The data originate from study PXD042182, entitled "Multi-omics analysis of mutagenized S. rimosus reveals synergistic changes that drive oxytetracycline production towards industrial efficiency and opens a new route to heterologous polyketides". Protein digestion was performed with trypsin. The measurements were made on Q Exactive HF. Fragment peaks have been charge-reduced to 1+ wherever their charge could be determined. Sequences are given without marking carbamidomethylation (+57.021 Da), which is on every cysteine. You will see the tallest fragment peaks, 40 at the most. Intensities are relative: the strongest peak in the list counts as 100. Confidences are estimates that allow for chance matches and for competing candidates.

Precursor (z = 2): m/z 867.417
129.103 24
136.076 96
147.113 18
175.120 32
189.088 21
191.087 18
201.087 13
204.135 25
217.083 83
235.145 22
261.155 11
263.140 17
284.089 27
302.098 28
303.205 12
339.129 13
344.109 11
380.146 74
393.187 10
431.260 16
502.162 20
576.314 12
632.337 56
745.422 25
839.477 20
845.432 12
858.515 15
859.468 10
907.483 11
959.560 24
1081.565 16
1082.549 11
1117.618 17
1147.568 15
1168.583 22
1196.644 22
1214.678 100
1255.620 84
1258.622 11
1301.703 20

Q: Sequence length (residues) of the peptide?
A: It has 16 residues.

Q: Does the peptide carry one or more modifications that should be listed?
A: None.

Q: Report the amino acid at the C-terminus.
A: K (lysine).

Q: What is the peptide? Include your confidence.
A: SEYVSSSSFESLQVGK
ID confidence: 99%
Runners-up: -

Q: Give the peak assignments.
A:
  129.103 y1-H2O
  136.076 immonium Y
  147.113 y1
  189.088 a2
  204.135 y2
  217.083 b2
  235.145 int YV-CO
  263.140 int YV
  303.205 y3
  380.146 b3
  431.260 y4
  907.483 y8
  1081.565 y10
  1168.583 y11
  1255.620 y12

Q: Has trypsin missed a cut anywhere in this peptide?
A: It has none.